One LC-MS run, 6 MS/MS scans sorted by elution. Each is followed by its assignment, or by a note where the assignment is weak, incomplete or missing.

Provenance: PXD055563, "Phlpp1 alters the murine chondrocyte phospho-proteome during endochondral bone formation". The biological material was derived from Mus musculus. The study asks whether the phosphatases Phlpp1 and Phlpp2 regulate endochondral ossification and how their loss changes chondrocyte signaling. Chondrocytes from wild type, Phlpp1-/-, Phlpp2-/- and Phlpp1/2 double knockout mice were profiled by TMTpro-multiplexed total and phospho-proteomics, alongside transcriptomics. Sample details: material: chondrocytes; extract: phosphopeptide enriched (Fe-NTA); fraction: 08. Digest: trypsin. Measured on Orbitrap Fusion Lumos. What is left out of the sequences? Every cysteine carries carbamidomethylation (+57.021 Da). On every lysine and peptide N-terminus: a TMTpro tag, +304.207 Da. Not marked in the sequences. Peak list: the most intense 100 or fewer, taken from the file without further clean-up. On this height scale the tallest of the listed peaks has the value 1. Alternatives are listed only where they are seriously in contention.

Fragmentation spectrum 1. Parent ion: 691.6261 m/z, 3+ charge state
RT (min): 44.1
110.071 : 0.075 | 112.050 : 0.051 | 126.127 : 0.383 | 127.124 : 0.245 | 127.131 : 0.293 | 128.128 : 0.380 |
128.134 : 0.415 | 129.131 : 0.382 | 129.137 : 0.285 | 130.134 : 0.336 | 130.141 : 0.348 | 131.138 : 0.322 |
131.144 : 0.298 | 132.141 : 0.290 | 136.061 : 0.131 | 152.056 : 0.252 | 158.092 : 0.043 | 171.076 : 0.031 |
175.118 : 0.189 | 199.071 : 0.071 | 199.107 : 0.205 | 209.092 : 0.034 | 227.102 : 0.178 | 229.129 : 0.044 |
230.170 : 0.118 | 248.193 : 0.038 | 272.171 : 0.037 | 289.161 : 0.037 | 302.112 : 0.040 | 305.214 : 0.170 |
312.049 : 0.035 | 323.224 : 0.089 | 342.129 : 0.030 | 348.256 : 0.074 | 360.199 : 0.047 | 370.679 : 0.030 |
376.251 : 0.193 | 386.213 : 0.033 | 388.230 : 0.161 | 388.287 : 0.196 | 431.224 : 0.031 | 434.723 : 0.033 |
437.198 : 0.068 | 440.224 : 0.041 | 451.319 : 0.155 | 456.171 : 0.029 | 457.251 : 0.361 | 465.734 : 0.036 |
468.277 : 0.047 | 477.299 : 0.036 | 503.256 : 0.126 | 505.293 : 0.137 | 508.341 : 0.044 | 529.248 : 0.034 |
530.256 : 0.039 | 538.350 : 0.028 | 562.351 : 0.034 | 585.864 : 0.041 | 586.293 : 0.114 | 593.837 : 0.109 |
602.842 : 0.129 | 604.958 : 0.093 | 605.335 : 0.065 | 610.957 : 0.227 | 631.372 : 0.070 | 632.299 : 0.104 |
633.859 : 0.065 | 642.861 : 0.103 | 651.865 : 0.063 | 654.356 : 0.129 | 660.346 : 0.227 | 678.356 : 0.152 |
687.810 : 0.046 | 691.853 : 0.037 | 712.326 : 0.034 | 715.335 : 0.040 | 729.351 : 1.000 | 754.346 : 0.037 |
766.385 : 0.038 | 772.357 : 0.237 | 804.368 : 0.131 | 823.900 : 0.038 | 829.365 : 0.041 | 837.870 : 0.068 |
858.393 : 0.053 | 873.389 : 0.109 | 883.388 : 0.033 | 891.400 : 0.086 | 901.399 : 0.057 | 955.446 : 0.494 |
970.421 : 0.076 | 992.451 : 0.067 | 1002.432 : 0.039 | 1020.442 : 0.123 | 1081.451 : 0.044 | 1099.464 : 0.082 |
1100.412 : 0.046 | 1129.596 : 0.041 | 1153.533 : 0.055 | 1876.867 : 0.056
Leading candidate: AEDS[Phospho]DSEPEPEDNVR
P(correct): 0.99
Monoisotopic mass: 2071.8544 Da
Precursor error: +1.0 ppm
Bond coverage: 9 of 14
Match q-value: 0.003
Taxon: Mus musculus
Peak annotations: {"126.127": "reporter ion", "127.124": "reporter ion", "127.131": "reporter ion", "128.128": "reporter ion", "128.134": "reporter ion", "129.131": "reporter ion", "129.137": "reporter ion", "130.134": "reporter ion", "130.141": "reporter ion", "131.138": "reporter ion", "131.144": "reporter ion", "132.141": "reporter ion", "158.092": "y1-NH3", "175.118": "y1", "305.214": "intact tag", "342.129": "int PED", "348.256": "a1", "376.251": "b1", "388.230": "y3", "456.171": "int PEDN", "477.299": "a2", "503.256": "y4", "505.293": "b2", "632.299": "y5", "712.326": "y6-NH3", "729.351": "y6", "804.368": "b5-H3PO4", "858.393": "y7", "891.400": "b6-H3PO4", "955.446": "y8", "1020.442": "b7-H3PO4", "1100.412": "b7-H2O"}

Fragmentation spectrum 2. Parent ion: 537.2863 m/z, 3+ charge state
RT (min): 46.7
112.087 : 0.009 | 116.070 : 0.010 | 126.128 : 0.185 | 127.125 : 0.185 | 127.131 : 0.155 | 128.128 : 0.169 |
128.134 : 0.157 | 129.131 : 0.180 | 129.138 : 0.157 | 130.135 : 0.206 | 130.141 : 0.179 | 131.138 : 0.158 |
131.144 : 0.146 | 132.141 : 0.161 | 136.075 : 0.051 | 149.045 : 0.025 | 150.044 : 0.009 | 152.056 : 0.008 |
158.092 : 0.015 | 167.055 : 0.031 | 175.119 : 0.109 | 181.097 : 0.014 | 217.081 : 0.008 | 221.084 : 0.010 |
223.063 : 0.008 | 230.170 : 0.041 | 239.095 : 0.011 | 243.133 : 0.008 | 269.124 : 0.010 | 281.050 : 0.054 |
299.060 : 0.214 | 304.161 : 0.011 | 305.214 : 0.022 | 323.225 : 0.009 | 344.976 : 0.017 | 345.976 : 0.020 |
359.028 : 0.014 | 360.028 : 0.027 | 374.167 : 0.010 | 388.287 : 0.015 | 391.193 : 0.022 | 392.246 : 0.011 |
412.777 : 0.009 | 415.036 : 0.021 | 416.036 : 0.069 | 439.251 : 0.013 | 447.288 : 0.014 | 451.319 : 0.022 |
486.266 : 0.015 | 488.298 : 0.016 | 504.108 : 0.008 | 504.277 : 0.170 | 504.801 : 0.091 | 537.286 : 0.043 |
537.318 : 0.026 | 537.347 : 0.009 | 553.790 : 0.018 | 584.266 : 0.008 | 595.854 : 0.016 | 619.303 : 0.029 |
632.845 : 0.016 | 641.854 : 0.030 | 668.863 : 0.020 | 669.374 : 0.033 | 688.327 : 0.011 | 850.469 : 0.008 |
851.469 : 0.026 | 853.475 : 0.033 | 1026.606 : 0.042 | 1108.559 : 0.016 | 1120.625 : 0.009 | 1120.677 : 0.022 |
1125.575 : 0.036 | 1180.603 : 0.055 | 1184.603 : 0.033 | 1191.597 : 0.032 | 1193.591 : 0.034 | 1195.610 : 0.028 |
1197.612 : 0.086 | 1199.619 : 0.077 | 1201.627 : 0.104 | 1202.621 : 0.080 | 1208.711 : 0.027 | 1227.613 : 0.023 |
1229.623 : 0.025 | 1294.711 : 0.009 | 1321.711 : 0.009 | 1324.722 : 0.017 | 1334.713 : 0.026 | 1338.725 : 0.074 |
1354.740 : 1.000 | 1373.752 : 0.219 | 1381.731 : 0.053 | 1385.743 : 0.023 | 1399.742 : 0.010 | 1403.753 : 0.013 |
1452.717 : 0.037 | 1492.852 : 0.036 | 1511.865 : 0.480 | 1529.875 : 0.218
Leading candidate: SKS[Phospho]DLSER
P(correct): 0.95
Monoisotopic mass: 1608.8369 Da
Precursor error: +0.1 ppm
Bond coverage: 7 of 7
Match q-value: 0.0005
Taxon: Mus musculus
Peak annotations: {"112.087": "immonium R-NH3", "126.128": "reporter ion", "127.125": "reporter ion", "127.131": "reporter ion", "128.128": "reporter ion", "128.134": "reporter ion", "129.131": "reporter ion", "129.138": "reporter ion", "130.135": "reporter ion", "130.141": "reporter ion", "131.138": "reporter ion", "131.144": "reporter ion", "132.141": "reporter ion", "158.092": "y1-NH3", "175.119": "y1", "304.161": "y2", "305.214": "intact tag", "374.167": "y3-NH3", "391.193": "y3", "392.246": "b1", "412.777": "b2^2", "447.288": "b3-H3PO4^2", "486.266": "y4-H2O", "504.277": "y4", "504.801": "b4-H3PO4^2", "537.286": "prec^3", "553.790": "b4^2", "619.303": "y5", "669.374": "b7-H3PO4^2", "688.327": "y6-H3PO4", "1120.625": "y7-H3PO4", "1208.711": "b6-H3PO4"}

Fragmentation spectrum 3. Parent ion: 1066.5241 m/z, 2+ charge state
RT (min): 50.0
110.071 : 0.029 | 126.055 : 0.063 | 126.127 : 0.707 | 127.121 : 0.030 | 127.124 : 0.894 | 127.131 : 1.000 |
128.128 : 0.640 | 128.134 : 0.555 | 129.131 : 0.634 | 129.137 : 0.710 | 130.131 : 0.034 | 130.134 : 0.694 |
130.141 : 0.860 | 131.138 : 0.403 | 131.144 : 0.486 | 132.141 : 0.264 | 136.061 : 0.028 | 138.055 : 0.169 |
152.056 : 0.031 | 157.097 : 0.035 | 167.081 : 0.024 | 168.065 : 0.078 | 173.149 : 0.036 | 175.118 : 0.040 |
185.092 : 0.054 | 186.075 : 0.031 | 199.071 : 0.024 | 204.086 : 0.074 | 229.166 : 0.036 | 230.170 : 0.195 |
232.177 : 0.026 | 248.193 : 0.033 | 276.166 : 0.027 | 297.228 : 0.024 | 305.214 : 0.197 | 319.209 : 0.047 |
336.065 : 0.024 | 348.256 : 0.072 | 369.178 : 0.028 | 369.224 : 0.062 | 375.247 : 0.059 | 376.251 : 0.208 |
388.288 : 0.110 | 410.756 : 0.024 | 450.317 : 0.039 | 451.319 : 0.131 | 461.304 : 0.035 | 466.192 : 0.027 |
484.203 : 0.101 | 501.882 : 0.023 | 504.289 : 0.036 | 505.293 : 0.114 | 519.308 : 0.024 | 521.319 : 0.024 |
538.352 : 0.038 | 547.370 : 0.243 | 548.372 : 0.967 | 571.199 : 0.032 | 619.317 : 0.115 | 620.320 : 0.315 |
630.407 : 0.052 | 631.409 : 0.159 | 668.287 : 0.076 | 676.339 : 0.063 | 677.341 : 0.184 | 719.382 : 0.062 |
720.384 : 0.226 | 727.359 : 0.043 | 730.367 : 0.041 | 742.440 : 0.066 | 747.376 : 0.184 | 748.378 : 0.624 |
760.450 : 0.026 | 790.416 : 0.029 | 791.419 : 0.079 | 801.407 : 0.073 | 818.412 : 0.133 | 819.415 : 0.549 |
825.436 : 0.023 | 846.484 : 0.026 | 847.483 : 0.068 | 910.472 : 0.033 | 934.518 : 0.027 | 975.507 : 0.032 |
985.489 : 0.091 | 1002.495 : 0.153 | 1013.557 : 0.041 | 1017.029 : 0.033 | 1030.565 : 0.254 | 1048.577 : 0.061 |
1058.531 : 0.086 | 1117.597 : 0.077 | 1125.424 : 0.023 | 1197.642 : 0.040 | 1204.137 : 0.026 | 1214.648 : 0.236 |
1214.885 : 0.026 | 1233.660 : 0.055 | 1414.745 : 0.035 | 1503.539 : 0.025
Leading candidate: AEDGAAPSPSSET[Phospho]PK
P(correct): 0.95
Monoisotopic mass: 2131.0331 Da
Precursor error: +0.2 ppm
Bond coverage: 8 of 14
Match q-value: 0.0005
Taxon: Mus musculus
Peak annotations: {"126.127": "reporter ion", "127.121": "reporter ion", "127.124": "reporter ion", "127.131": "reporter ion", "128.128": "reporter ion", "128.134": "reporter ion", "129.131": "reporter ion", "129.137": "reporter ion", "130.131": "reporter ion", "130.134": "reporter ion", "130.141": "reporter ion", "131.138": "reporter ion", "131.144": "reporter ion", "132.141": "reporter ion", "157.097": "int PS-CO", "167.081": "int PS-H2O", "185.092": "int PS", "305.214": "intact tag", "348.256": "a1", "369.178": "int PSPS", "376.251": "b1", "451.319": "y1", "505.293": "b2", "548.372": "y2", "620.320": "b3", "631.409": "y3-H3PO4", "677.341": "b4", "720.384": "a5", "730.367": "b5-H2O", "748.378": "b5", "760.450": "y4-H3PO4", "791.419": "a6", "801.407": "b6-H2O", "819.415": "b6", "847.483": "y5-H3PO4", "934.518": "y6-H3PO4", "985.489": "b8-H2O", "1414.745": "y12-H3PO4"}

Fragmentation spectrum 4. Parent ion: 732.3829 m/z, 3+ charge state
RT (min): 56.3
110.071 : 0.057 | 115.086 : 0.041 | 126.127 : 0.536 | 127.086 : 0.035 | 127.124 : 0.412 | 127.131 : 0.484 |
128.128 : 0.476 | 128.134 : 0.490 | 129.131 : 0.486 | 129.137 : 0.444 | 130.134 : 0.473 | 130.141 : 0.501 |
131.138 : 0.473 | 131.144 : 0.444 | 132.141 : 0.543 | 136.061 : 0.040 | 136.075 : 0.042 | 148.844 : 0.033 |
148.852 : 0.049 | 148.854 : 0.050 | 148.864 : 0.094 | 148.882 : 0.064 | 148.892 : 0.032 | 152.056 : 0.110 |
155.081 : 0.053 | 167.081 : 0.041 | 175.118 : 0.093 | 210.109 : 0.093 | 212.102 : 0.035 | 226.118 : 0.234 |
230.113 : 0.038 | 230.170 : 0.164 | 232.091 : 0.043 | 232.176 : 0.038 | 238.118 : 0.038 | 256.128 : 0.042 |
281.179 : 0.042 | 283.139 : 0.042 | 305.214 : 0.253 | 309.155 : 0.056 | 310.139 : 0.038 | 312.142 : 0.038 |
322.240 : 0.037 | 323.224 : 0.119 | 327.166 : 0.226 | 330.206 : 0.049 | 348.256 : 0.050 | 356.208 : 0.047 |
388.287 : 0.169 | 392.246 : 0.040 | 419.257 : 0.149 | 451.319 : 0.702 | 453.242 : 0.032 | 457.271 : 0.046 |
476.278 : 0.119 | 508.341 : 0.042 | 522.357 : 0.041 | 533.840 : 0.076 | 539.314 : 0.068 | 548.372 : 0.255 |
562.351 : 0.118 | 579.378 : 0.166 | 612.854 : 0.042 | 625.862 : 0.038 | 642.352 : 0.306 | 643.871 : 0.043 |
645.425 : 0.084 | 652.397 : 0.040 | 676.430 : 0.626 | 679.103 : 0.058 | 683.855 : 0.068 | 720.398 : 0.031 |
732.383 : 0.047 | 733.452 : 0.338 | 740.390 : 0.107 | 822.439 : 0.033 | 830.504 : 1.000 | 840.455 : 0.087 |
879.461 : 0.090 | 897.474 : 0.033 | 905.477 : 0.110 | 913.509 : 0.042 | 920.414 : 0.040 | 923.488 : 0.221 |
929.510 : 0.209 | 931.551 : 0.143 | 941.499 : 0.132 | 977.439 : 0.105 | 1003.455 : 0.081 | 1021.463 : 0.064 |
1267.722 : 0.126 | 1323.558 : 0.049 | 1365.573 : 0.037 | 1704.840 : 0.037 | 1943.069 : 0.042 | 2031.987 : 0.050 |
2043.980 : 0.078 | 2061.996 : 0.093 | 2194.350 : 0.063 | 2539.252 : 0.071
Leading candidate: NGPS[Phospho]PTTPQTPGPQK
P(correct): 0.35
Other candidates: NGPSPT[Phospho]TPQTPGPQK, 0.35; NGPSPTT[Phospho]PQTPGPQK, 0.30
The fragments leave the site open.
Taxon: Mus musculus
Peak annotations (top candidate): {"126.127": "reporter ion", "127.124": "reporter ion", "127.131": "reporter ion", "128.128": "reporter ion", "128.134": "reporter ion", "129.131": "reporter ion", "129.137": "reporter ion", "130.134": "reporter ion", "130.141": "reporter ion", "131.138": "reporter ion", "131.144": "reporter ion", "132.141": "reporter ion", "238.118": "int TPG-H2O", "256.128": "int TPG", "283.139": "int GPQ", "305.214": "intact tag", "309.155": "int TPQ-H2O", "327.166": "int TPQ", "330.206": "y3-NH3^2", "419.257": "b1", "451.319": "y1", "457.271": "y6-H2O^2", "476.278": "b2", "562.351": "y2-NH3", "579.378": "y2", "642.352": "b4-H3PO4", "676.430": "y3", "732.383": "prec^3", "830.504": "y5", "840.455": "b6-H3PO4", "920.414": "b6-H2O", "931.551": "y6", "941.499": "b7-H3PO4", "1021.463": "b7-H2O"}

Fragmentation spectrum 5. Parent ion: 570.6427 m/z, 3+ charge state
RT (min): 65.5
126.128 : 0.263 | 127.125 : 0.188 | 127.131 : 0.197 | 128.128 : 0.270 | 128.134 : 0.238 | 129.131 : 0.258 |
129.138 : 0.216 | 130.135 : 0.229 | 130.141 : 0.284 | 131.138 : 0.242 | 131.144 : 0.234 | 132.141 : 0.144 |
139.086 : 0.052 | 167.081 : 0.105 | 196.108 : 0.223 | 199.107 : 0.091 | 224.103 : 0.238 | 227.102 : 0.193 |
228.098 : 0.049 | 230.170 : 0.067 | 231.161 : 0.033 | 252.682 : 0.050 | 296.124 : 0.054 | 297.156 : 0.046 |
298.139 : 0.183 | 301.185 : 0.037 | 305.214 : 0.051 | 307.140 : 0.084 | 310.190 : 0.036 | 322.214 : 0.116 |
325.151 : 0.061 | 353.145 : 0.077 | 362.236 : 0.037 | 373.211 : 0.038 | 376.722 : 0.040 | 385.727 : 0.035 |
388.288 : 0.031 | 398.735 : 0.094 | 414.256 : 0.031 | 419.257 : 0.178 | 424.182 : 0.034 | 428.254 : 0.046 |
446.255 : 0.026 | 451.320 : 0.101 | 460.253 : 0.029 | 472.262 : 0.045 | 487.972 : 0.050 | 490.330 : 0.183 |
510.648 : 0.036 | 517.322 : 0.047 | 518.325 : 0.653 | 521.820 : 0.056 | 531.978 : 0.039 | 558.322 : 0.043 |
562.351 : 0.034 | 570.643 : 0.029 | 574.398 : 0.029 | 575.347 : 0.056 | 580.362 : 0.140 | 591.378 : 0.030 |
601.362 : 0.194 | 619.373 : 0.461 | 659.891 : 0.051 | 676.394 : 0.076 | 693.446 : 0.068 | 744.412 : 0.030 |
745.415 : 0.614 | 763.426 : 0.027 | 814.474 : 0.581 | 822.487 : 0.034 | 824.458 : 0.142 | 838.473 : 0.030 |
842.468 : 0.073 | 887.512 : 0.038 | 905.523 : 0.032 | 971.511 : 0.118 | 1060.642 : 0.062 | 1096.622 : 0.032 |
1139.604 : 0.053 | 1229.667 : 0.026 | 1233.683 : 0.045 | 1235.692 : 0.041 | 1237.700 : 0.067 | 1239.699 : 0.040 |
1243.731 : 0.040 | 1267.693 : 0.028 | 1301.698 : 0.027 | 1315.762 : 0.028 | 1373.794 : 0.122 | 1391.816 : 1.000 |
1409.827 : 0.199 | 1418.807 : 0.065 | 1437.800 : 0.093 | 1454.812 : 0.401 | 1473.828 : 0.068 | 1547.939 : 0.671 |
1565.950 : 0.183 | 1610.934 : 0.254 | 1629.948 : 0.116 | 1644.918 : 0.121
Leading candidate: RLS[Phospho]M[Oxidation]EIEK
P(correct): 0.90
Monoisotopic mass: 1708.9080 Da
Precursor error: -1.0 ppm
Bond coverage: 6 of 7
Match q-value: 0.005
Taxon: Mus musculus
Peak annotations: {"126.128": "reporter ion", "127.125": "reporter ion", "127.131": "reporter ion", "128.128": "reporter ion", "128.134": "reporter ion", "129.131": "reporter ion", "129.138": "reporter ion", "130.135": "reporter ion", "130.141": "reporter ion", "131.138": "reporter ion", "131.144": "reporter ion", "132.141": "reporter ion", "231.161": "b1^2", "305.214": "intact tag", "322.214": "b3-H3PO4^2", "451.320": "y1", "460.253": "b5-H3PO4^2", "562.351": "y2-H2O", "570.643": "prec^3", "574.398": "b2", "580.362": "y2", "693.446": "y3", "822.487": "y4", "905.523": "y5-CH4SO"}

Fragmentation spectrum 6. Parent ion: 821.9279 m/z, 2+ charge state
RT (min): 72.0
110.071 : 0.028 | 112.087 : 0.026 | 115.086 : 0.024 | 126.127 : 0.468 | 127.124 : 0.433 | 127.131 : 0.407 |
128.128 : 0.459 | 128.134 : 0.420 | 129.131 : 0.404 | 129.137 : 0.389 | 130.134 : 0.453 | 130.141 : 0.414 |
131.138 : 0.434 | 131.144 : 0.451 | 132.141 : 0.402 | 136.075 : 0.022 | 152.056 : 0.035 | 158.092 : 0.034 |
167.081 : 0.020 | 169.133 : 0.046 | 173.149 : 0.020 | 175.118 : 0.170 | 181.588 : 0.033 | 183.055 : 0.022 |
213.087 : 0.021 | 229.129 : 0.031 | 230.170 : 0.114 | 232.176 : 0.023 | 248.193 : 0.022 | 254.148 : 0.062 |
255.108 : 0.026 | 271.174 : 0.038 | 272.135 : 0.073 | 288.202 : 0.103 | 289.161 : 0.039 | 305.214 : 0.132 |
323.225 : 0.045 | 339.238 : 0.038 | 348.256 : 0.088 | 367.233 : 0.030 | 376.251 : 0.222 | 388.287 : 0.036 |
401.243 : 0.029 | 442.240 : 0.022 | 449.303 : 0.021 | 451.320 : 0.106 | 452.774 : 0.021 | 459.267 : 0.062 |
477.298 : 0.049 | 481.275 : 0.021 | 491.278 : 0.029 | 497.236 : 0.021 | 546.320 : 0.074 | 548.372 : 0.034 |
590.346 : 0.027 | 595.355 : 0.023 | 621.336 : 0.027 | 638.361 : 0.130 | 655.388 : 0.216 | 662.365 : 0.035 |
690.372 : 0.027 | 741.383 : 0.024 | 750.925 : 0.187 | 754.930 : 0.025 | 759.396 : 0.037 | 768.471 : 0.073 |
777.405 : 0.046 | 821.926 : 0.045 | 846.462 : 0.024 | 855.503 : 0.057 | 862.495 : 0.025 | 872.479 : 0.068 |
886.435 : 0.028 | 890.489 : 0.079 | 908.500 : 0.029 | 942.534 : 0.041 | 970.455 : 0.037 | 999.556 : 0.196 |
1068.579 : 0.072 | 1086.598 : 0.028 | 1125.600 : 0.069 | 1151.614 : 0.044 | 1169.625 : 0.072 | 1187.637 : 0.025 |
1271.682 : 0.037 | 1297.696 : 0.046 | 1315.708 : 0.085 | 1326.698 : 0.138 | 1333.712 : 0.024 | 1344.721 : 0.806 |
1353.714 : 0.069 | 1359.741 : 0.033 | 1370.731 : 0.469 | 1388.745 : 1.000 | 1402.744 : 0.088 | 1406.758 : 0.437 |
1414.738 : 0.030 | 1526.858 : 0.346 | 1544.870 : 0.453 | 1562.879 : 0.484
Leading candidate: ATS[Phospho]GSSLPVGINR
P(correct): 0.99
Monoisotopic mass: 1641.8412 Da
Precursor error: +0.0 ppm
Bond coverage: 10 of 12
Taxon: Mus musculus
Peak annotations: {"112.087": "immonium R-NH3", "126.127": "reporter ion", "127.124": "reporter ion", "127.131": "reporter ion", "128.128": "reporter ion", "128.134": "reporter ion", "129.131": "reporter ion", "129.137": "reporter ion", "130.134": "reporter ion", "130.141": "reporter ion", "131.138": "reporter ion", "131.144": "reporter ion", "132.141": "reporter ion", "158.092": "y1-NH3", "175.118": "y1", "254.148": "int PVG", "272.135": "y2-NH3", "289.161": "y2", "305.214": "intact tag", "348.256": "a1", "367.233": "int LPVG", "376.251": "b1", "442.240": "y4-NH3", "449.303": "a2", "459.267": "y4", "477.298": "b2", "481.275": "int PVGIN", "491.278": "y10-H2O^2", "546.320": "b3-H3PO4", "638.361": "y6-NH3", "655.388": "y6", "690.372": "b5-H3PO4", "768.471": "y7", "777.405": "b6-H3PO4", "821.926": "prec^2", "855.503": "y8", "890.489": "b7-H3PO4", "942.534": "y9", "970.455": "b7-H2O", "999.556": "y10", "1068.579": "y11-H3PO4", "1169.625": "y12-H3PO4"}